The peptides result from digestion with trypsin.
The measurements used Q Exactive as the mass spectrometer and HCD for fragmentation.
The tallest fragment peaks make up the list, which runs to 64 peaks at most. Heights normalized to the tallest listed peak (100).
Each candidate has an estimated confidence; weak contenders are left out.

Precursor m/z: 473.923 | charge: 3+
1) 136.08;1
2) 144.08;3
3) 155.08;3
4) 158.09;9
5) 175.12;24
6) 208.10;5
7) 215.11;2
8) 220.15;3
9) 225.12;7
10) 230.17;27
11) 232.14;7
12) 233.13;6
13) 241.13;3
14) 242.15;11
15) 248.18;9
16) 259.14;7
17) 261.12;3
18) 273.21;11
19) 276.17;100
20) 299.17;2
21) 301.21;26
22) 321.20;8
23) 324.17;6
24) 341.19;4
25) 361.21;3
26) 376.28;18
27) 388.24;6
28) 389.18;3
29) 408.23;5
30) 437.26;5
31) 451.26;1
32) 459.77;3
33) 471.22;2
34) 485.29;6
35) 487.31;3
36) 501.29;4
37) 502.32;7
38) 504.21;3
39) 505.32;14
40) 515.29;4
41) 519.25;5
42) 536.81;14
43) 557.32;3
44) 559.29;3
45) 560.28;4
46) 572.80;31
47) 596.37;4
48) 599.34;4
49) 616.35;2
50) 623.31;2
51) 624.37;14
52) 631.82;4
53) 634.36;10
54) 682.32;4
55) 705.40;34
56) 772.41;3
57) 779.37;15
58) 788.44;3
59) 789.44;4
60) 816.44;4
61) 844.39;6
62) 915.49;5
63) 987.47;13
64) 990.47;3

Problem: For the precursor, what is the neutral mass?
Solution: Computed: 1418.747 Da. Method: (m/z − 1.00728) × 3.

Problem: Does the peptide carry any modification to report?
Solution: Yes, this peptide carries a TMT 6/10/11-plex tag on the N-terminus.

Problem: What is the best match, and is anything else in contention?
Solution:
1) (tmt)-APSRPYQDTR (very high, 99%)

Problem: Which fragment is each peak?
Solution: 136.08 imm(Y), 158.09 y1-NH3, 175.12 y1, 230.17 intact tag, 233.13 int(PY-CO), 259.14 y2-NH3, 261.12 int(PY), 273.21 a1, 276.17 y2, 301.21 b1, 321.20 b4++, 341.19 int(PSR), 361.21 b5-NH3++, 389.18 int(PYQ), 451.26 b6++, 485.29 b3, 504.21 int(PYQD), 515.29 b7++, 519.25 y4, 560.28 y9++, 572.80 b8++, 624.37 b4-NH3, 682.32 y5, 779.37 y6

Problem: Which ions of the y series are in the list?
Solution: y1, y2, y4, y5, y6 and y9.

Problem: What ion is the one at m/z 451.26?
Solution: m/z 451.26 is assigned as b6++, that is, the first 6 residues (APSRPY), charge 2+.

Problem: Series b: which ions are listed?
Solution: b1, b3, b4, b6, b7 and b8.